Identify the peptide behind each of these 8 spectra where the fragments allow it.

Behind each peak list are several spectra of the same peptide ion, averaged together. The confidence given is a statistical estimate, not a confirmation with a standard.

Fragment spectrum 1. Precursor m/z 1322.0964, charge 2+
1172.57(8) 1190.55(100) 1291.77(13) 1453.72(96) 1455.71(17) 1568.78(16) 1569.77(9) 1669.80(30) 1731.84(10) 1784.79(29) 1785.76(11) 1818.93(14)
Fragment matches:
b7+	1190.55
y13+	1453.72
y14+	1568.78
y16+	1818.93
y15+	1731.84
y14+ iso1	1569.77
b7-H2O+	1172.57
ID: [iTRAQ8plex]-SC[Carbamidomethyl]C[Carbamidomethyl]LSYDYVTDDATDLLGDR
Match probability: 60%

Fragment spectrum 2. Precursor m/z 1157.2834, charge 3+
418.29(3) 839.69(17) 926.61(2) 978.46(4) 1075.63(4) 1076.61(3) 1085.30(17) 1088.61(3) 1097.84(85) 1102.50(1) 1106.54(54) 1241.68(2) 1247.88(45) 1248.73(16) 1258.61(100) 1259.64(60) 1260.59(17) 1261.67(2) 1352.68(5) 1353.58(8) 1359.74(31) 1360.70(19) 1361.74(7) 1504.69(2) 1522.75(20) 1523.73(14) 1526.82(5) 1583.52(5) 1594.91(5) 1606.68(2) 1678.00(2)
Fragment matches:
y12+	1258.61
b16-H2O++	1097.84
y12+ iso1	1259.64
b16++	1106.54
b19++	1247.88
y13+	1359.74
y14+	1522.75
y13+ iso1	1360.70
b11++	839.69
y14+ iso1	1523.73
b24++	1526.82
b21++	1352.68
y4+	418.29
y12-NH3+	1241.68
b11+	1678.00
ID: [iTRAQ8plex]-MGK[iTRAQ8plex]PDPSTAALAQAYTPGQPIQGYGVSR
Match probability: 90%

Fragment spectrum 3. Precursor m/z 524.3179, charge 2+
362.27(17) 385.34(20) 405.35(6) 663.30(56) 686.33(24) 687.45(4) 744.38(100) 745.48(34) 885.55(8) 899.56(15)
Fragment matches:
b4+	663.30
y6+	686.33
y3+	385.34
b1+	362.27
a2+	405.35
y6+ iso1	687.45
ID: [iTRAQ8plex]-GAMVPIR
Match probability: 90%

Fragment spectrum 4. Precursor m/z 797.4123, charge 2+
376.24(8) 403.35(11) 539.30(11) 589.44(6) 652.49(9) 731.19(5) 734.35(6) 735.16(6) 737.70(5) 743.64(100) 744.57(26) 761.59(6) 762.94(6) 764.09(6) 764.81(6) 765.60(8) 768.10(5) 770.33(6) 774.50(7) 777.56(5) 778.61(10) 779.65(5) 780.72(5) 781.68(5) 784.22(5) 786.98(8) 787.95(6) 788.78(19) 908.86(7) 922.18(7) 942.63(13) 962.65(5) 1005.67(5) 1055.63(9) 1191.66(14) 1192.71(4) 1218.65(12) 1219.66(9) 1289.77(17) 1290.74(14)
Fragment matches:
parent-H2O++	788.78
b8+	1191.66
y8+	942.63
y10+	1218.65
y3+	403.35
b2+	539.30
y9+	1055.63
y10+ iso1	1219.66
b3+	652.49
b1+	376.24
y5+	589.44
a4+	761.59
b6+	1005.67
b8+ iso1	1192.71
ID: [iTRAQ8plex]-AYLHSEADVER
Match probability: 99%

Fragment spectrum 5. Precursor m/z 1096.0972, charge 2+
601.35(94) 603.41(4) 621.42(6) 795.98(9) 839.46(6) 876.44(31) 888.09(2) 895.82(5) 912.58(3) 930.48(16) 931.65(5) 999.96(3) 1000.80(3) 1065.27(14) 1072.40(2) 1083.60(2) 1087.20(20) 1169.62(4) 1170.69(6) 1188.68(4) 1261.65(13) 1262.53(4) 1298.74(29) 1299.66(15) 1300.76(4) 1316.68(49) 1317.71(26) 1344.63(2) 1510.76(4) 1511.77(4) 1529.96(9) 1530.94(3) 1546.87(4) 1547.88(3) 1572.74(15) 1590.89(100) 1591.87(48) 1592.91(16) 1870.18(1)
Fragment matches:
b11+	1590.89
y5+	601.35
y11+	1316.68
b11+ iso1	1591.87
y11-H2O+	1298.74
y11+ iso1	1317.71
parent-H2O++	1087.20
y8+	930.48
b11-H2O+	1572.74
b8+	1261.65
b11++	795.98
b12++	839.46
y10-NH3+	1170.69
y8+ iso1	931.65
b8+ iso1	1262.53
y10-H2O+	1169.62
y13-NH3+	1511.77
y13-H2O+	1510.76
y8-H2O+	912.58
b9-H2O+	1344.63
ID: [iTRAQ8plex]-TTRPDEQETLDSLLIR
Match probability: 90%

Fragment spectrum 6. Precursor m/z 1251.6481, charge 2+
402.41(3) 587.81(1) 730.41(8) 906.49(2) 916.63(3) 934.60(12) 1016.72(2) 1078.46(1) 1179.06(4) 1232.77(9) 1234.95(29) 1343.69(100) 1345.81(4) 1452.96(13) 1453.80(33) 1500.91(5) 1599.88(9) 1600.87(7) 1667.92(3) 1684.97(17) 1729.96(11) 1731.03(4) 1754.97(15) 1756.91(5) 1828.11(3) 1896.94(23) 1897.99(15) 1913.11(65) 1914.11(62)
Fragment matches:
y17+	1913.11
y17+ iso1	1914.11
y12-NH3+	1453.80
b16-H2O+	1896.94
y15+	1754.97
b16-H2O+ iso1	1897.99
y12-H2O+	1452.96
b13+	1599.88
b5-H2O+	730.41
b13+ iso1	1600.87
b12+	1500.91
b7-NH3+	916.63
y3+	402.41
ID: [iTRAQ8plex]-AVDSAANVQPENVESVWNLR
Match probability: 90%

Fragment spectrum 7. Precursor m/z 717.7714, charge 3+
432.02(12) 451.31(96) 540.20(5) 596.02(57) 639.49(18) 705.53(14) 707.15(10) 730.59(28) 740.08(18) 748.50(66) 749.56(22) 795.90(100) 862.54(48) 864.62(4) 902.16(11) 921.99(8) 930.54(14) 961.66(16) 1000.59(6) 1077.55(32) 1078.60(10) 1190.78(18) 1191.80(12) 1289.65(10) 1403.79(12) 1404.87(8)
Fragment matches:
y1+	451.31
y4+	748.50
b9++	596.02
y5+	862.54
b8+	1077.55
y4+ iso1	749.56
b9+	1190.78
y6+	961.66
b7+	930.54
y5++	432.02
b11+	1403.79
b9+ iso1	1191.80
b10+	1289.65
b8+ iso1	1078.60
b11+ iso1	1404.87
ID: [iTRAQ8plex]-VGLIGGEFIVNPTVK[iTRAQ8plex]
Match probability: 90%

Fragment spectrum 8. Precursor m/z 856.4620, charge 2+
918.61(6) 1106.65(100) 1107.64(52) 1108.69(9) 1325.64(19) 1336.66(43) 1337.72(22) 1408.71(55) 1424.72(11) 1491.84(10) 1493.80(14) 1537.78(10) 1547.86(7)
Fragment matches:
y9+	1106.65
y9+ iso1	1107.64
y11+	1336.66
y11+ iso1	1337.72
b9+	1325.64
b10+	1424.72
b11+	1537.78
b6-H2O+	918.61
ID: [iTRAQ8plex]-ADDTTQFLEVIR
Match probability: 90%

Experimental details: Taxon: Arabidopsis thaliana. Acquired with CID fragmentation. The fragment scans are low resolution (about ±0.5 m/z).